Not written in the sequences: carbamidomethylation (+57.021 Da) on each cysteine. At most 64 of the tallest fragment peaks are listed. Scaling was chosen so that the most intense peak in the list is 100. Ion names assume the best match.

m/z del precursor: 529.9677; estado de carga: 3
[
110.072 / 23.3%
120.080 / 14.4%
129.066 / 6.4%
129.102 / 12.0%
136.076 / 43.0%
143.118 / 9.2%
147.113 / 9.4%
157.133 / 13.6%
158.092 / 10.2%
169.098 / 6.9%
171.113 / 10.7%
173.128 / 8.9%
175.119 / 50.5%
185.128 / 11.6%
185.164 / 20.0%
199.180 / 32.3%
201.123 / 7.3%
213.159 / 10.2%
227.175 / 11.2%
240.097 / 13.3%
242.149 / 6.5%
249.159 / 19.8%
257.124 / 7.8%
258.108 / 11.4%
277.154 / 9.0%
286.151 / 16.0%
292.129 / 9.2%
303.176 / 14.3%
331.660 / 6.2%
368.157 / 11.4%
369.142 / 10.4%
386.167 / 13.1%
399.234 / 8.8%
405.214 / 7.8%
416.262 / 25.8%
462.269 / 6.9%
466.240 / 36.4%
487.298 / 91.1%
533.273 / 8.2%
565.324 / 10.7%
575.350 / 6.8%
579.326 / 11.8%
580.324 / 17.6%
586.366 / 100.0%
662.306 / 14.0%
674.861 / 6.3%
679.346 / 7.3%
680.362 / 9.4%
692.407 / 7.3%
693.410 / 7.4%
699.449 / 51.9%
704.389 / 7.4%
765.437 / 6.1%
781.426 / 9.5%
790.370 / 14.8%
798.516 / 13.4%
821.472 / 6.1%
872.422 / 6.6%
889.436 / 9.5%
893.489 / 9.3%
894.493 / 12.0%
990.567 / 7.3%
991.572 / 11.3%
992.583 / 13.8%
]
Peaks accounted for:
mz,ion
136.076,imm(Y)
143.118,internal-VA-CO
157.133,internal-AL-CO
158.092,y1-NH3
171.113,internal-VA
175.119,y1
185.128,internal-AL
185.164,internal-VL-CO
213.159,internal-VL
240.097,internal-QE-H2O
242.149,internal-LQ
249.159,a2
257.124,internal-QQ
258.108,internal-QE
277.154,b2
286.151,y2-NH3
292.129,internal-YQ
303.176,y2
368.157,internal-QQE-H2O
386.167,internal-QQE
399.234,y3-NH3
405.214,b3
416.262,y3
487.298,y4
533.273,b4
586.366,y5
662.306,b5
699.449,y6
790.370,b6
798.516,y7
872.422,b7-NH3
889.436,b7
Rank 1: IYQQEQVLVALQR (prob. 50%) / LYQQEQVLVALQR (prob. 50%)

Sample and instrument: Digestion protease: trypsin. Fragmentation: HCD; instrument: Q Exactive.